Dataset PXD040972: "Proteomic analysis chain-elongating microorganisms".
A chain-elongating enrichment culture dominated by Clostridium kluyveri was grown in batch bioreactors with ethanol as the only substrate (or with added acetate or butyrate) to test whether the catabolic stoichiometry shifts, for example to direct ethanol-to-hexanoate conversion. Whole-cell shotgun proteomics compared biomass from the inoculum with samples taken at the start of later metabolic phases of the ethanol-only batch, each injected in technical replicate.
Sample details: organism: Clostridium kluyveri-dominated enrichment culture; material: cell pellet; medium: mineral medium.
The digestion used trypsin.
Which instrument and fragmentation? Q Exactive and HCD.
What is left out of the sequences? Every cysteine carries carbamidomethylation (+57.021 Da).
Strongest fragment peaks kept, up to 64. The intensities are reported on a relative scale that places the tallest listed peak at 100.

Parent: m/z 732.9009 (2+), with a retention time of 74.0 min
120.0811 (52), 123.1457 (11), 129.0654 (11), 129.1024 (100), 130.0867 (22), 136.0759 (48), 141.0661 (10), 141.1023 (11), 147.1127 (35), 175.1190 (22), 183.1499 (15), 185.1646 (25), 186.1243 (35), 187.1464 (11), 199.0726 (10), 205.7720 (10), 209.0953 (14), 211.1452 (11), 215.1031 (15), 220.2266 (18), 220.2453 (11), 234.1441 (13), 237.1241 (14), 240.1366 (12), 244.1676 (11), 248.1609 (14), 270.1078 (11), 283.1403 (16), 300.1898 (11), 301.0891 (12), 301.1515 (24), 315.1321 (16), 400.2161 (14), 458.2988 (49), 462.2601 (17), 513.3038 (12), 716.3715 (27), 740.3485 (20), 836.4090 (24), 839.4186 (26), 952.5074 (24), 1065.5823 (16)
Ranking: {"GKDVLIVYDDLSK": "secure"}
Modified residues: none
Theoretical neutral mass: 1463.7872 Da
Intensity explained: 48%
Cleavages seen: 9 of 12
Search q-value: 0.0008
Measured neutral mass: 1463.787 Da
Order not shown by the fragments: G1-K2, Y8-D9, D10-L11
Interpreted peaks: 129.1024 -> y1-H2O | 130.0867 -> y1-NH3 | 136.0759 -> imm. Y | 147.1127 -> y1 | 186.1243 -> b2 | 234.1441 -> y2 | 283.1403 -> b3-H2O | 301.1515 -> b3 | 400.2161 -> b4 | 462.2601 -> y4 | 513.3038 -> b5 | 740.3485 -> y6 | 839.4186 -> y7 | 952.5074 -> y8 | 1065.5823 -> y9